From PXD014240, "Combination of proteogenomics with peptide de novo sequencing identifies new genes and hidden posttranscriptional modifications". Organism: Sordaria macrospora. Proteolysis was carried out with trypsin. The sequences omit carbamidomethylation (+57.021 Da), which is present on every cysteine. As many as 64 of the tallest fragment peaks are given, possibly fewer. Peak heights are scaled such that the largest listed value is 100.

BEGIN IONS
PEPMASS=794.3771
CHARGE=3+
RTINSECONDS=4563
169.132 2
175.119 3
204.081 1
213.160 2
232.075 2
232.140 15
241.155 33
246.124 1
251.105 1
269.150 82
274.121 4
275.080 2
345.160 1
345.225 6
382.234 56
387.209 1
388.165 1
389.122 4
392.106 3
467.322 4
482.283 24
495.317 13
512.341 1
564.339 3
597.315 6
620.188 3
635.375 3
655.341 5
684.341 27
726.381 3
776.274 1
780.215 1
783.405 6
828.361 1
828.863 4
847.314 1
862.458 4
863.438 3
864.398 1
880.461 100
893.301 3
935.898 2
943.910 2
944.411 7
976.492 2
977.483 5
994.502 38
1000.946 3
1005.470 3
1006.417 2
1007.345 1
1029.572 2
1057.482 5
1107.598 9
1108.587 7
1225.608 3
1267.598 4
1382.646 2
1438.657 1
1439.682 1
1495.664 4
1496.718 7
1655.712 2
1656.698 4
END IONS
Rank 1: (+26)-IELLCACGGNCLNPVSDHIGR (90%)
Precursor error: +0.4 ppm
Bond coverage: 17 of 20
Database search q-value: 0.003
Protein match: Uncharacterized protein (SMACR_07978, A0A8S8ZTL5)
Position in protein: 214-234
Taxon: Sordaria macrospora
Measured neutral mass: 2380.109 Da
Stretches of unproven order: I1-E2, C7-G8, G9-N10
Explained peaks:
880.461 → y8
269.150 → b2
382.234 → b3
994.502 → y9
241.155 → a2
684.341 → y6
482.283 → y4
232.140 → y2
495.317 → b4
1107.598 → y10
345.225 → y3
597.315 → y5
783.405 → y7
655.341 → b5
977.483 → y9-NH3
1267.598 → y11
467.322 → a4
862.458 → y8-H2O
389.122 → int. CGGN
274.121 → int. LC
392.106 → int. CAC
726.381 → b6
863.438 → y8-NH3
175.119 → y1
976.492 → y9-H2O
275.080 → int. NC
1655.712 → y15
232.075 → int. CA
943.910 → y17 2+
388.165 → int. NCL
345.160 → int. LCA
204.081 → int. CA-CO
828.361 → y15 2+
1438.657 → y13